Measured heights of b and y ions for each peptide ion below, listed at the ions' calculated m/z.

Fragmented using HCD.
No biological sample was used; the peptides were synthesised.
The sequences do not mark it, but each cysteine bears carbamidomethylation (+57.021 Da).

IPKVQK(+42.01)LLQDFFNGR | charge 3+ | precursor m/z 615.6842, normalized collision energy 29
175.119 = 1 [y1+], 211.144 = 5 [b2+], 232.140 = 7 [y2+], 320.664 = 4 [y5++],
339.239 = 2 [b3+], 346.183 = 16 [y3+], 368.739 = 33 [b6++], 425.281 = 47 [b7++],
438.307 = 4 [b4+], 442.206 = 6 [y7++], 481.823 = 12 [b8++], 493.252 = 39 [y4+],
498.749 = 3 [y8++], 545.853 = 6 [b9++], 566.366 = 5 [b5+], 603.366 = 14 [b10++],
640.320 = 57 [y5+], 736.472 = 36 [b6+], 755.347 = 100 [y6+], 817.954 = 13 [y13++],
849.556 = 54 [b7+], 883.406 = 91 [y7+], 962.640 = 20 [b8+], 996.490 = 36 [y8+],
1090.698 = 1 [b9+], 1109.574 = 7 [y9+], 1205.725 = 3 [b10+], 1506.806 = 1 [y12+]

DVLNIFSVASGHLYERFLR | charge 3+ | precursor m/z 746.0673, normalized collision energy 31
175.119 = 7 [y1+], 215.103 = 31 [b2+], 328.187 = 11 [b3+], 435.271 = 1 [y3+],
442.230 = 17 [b4+], 555.314 = 8 [b5+], 567.314 = 1 [y8++], 591.373 = 2 [y4+],
595.825 = 3 [y9++], 639.341 = 7 [y10++], 674.860 = 16 [y11++], 724.394 = 10 [y12++],
767.910 = 39 [y13++], 841.444 = 100 [y14++], 897.986 = 28 [y15++], 955.008 = 44 [y16++],
1011.550 = 18 [y17++]

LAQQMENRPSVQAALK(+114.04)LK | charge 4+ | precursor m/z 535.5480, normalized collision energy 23
147.113 = 18 [y1+], 185.128 = 35 [b2+], 260.197 = 20 [y2+], 308.213 = 12 [y4++],
313.187 = 10 [b3+], 343.732 = 21 [y5++], 486.240 = 16 [b8++], 502.335 = 70 [y3+],
578.282 = 22 [b10++], 609.668 = 17 [y15+++], 615.419 = 100 [y4+], 627.817 = 42 [b11++],
652.355 = 41 [y16+++], 676.034 = 26 [y17+++], 686.456 = 51 [y5+], 691.846 = 57 [b12++],
727.364 = 64 [b13++], 757.493 = 54 [y6+], 762.883 = 20 [b14++], 849.970 = 12 [y14++]